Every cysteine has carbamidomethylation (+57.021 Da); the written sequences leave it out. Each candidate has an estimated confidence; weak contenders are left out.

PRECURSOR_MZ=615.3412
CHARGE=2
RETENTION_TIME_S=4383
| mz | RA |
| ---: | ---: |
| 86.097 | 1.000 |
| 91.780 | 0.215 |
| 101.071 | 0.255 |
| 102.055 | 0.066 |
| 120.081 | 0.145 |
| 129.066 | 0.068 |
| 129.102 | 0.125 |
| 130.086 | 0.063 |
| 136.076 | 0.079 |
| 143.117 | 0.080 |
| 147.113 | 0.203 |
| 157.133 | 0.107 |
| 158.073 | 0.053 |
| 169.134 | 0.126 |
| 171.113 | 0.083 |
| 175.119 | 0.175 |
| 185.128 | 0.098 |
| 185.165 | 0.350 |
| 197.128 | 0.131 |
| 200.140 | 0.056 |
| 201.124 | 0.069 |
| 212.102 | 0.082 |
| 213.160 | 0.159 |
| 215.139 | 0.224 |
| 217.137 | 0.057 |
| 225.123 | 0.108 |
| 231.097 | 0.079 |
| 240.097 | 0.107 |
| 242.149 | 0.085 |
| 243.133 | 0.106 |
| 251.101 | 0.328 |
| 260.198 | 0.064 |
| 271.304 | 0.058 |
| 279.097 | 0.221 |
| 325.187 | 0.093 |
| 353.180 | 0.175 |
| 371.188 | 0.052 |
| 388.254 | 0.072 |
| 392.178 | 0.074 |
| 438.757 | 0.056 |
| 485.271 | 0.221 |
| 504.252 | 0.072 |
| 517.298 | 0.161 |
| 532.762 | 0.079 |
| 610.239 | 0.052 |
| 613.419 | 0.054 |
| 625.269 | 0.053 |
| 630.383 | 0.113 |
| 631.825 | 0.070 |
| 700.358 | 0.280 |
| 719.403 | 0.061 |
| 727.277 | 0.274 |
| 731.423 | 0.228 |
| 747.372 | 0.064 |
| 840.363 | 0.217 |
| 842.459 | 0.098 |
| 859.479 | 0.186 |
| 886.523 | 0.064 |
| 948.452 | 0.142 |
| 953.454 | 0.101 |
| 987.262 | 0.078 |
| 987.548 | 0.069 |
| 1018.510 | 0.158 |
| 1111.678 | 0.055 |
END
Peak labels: immonium L/I = 86.097; immonium Q = 101.071; a(1) = 102.055; y(1)-H2O = 129.102; y(1)-NH3 = 130.086; y(1) = 147.113; a(2) = 215.139; b(2)-H2O = 225.123; b(2) = 243.133; y(2) = 260.198; b(3)-H2O = 353.180; b(3) = 371.188; y(3) = 388.254; y(8)-H2O^2 = 485.271; y(4) = 517.298; y(5) = 630.383; y(6) = 731.423; y(7)-NH3 = 842.459; y(7) = 859.479; b(8)-NH3 = 953.454; y(8) = 987.548
Rank 1: ELQQTLEQLK 99%
Calculated mass: 1228.6663 Da
Share of listed intensity explained: 42%
Backbone bonds with an ion: 8 of 9
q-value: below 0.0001
Protein: Nuclear mitotic apparatus protein 1 (Numa1, E9Q7G0)
Organism: Mus musculus
Observed mass: 1228.668 Da
Order taken from the database: E1-L2

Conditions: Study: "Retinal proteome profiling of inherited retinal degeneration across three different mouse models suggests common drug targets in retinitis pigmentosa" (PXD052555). The sample analysed here came from Mus musculus. Recorded for this sample: material: retina; genotype: Pde6b rd10 homozygous; health: retinitis pigmentosa model; time: postnatal day 38; setting: dark rearing to postnatal day 28, then cyclic light rearing for 9 days; sex: male. The peptides come from proteins digested with trypsin. Mass spectrometer: Q Exactive. Fragmentation method: HCD.